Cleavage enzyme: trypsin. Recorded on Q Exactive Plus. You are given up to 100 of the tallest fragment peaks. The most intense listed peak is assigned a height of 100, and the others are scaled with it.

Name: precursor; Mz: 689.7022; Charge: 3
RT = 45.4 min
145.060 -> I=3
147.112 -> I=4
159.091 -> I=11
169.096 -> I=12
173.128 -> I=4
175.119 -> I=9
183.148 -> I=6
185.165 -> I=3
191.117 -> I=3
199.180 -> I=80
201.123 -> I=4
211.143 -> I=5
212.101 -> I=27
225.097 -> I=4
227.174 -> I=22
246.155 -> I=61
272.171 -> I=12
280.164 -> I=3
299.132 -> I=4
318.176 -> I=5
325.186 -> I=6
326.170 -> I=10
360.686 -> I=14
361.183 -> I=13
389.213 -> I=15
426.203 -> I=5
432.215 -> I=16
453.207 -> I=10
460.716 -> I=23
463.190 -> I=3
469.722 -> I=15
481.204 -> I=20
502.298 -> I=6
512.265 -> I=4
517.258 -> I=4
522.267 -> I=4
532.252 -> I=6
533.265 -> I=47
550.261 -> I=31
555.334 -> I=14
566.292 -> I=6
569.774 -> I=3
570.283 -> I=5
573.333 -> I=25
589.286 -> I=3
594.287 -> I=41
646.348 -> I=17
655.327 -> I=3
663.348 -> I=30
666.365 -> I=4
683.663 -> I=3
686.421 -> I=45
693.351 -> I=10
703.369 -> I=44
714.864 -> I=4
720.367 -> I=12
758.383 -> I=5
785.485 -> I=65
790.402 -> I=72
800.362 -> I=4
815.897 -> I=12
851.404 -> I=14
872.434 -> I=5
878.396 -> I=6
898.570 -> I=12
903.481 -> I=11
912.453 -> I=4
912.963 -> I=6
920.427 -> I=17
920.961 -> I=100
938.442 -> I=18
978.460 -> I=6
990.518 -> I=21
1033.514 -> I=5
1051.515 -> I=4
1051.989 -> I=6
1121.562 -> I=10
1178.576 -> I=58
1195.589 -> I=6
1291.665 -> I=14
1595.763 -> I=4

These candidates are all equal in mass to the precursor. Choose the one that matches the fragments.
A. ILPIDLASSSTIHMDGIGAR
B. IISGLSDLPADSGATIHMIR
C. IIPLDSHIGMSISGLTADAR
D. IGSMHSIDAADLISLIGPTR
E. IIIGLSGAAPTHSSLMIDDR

Choice C, IIPLDSHIGMSISGLTADAR. Matched b and y ions stand at 7 for A, 3 for B, 19 for C, 2 for D and 3 for E.

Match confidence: 99%
Peak assignments: {"int SG": 145.060, "int SI-CO": 173.128, "y1": 175.119, "int IP-CO": 183.148, "a2": 199.180, "int SI": 201.123, "int IP": 211.143, "int SH": 225.097, "b2": 227.174, "y2": 246.155, "int PLD": 326.170, "y3": 361.183, "y4": 432.215, "int LDSH": 453.207, "y5": 533.265, "int PLDSH": 550.261, "y6": 646.348, "int PLDSHI": 663.348, "y7": 703.369, "y14^2": 714.864, "y15^2": 758.383, "y8": 790.402, "y16^2": 815.897, "y17^2": 872.434, "y9": 903.481, "y18-NH3^2": 912.453, "y18^2": 920.961, "y10": 990.518, "y11": 1121.562, "y12": 1178.576, "y13": 1291.665}